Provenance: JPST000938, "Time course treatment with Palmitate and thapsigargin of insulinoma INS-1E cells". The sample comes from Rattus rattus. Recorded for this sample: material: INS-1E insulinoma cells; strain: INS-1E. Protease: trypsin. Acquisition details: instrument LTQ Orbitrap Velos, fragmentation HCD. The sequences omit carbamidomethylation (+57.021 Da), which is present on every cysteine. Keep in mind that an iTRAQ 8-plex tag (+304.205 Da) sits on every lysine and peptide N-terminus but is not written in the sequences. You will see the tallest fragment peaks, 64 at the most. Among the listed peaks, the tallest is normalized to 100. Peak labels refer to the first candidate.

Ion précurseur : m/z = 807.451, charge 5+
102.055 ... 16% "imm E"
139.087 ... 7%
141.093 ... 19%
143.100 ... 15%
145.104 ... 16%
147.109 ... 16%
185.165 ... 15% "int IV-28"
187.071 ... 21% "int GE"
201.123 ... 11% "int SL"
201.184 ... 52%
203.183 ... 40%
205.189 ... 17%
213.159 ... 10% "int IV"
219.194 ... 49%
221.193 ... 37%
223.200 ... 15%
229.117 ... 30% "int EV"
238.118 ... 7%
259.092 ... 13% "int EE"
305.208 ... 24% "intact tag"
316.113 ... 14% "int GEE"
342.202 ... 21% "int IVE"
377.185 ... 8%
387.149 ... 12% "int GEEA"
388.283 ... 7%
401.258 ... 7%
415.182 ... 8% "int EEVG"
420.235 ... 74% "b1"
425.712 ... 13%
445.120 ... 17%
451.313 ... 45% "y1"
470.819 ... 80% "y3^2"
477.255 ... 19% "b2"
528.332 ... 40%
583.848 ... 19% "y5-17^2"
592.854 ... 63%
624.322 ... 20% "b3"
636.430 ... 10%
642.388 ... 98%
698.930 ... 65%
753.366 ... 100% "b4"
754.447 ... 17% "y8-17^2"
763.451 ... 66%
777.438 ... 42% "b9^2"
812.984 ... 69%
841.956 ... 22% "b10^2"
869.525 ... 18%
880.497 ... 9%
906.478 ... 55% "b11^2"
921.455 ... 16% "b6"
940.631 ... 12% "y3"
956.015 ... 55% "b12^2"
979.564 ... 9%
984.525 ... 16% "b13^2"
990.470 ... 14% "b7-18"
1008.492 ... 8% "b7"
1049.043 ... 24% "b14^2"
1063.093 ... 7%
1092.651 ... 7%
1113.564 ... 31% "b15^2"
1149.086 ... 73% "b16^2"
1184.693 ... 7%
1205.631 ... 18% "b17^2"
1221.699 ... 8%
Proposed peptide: N(deam)GFEPASLKEEVGEEAIVELVENGKK
ID confidence: 0.99
Mods: deamidation on N1; Formula: C151[13C]28H294N42[15N]4O57; Theoretical neutral mass: 4032.2342 Da; Share of listed intensity explained: 54%; Bond coverage: 17 of 25; From protein: Myosin-9 (Myh9, Q62812); Precursor neutral mass: 4032.219 Da; Residues whose order the peaks leave open: P5-A6, L8-K9, V18-N23, G24-K25